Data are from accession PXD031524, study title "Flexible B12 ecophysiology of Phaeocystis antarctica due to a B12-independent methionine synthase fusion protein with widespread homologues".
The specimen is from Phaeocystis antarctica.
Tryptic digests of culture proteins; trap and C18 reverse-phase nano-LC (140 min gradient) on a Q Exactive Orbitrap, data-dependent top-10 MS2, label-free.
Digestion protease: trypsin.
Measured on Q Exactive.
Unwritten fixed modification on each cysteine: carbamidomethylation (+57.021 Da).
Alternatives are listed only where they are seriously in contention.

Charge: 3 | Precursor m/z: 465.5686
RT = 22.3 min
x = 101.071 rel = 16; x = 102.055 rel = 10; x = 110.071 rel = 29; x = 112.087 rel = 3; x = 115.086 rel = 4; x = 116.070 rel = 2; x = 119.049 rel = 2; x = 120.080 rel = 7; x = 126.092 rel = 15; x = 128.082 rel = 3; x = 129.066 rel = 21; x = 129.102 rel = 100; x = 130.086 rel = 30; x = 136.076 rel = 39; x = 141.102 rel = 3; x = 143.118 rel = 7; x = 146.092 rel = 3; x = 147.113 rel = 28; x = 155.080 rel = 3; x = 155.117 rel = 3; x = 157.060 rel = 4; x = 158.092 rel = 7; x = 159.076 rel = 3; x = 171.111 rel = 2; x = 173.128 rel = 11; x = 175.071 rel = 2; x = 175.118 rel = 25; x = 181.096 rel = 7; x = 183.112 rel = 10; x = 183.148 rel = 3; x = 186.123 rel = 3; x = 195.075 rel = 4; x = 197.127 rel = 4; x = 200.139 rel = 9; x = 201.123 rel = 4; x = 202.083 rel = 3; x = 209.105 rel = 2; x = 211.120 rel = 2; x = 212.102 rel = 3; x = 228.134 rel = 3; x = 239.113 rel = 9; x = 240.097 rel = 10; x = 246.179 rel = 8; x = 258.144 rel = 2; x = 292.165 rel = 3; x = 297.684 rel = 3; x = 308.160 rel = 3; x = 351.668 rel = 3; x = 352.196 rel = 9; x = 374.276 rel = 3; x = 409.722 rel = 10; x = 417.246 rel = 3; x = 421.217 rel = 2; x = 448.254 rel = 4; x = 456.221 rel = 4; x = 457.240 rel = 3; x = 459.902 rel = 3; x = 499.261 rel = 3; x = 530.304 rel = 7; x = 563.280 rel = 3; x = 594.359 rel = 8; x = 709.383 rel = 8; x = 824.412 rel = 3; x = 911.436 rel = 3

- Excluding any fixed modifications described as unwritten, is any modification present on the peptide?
  No modifications to list.

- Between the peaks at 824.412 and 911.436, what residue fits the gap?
  The peaks are 87.024 apart, matching serine (S) with residue mass 87.032.

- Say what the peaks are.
  - y1, 147.113
- y2, 246.179
- y3, 374.276
- y5, 594.359
- y5++, 297.684
- y6, 709.383
- y7, 824.412
- y8, 911.436
- y8++, 456.221
- y1-H2O, 129.102
- y1-NH3, 130.086
- b2-H2O, 239.113
- b2-NH3, 240.097
- b3-H2O, 352.196
- a1, 101.071
- int(GYKV), 448.254
- imm Y, 136.076

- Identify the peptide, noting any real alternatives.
  - QQLNSDDGYKVK | 0.99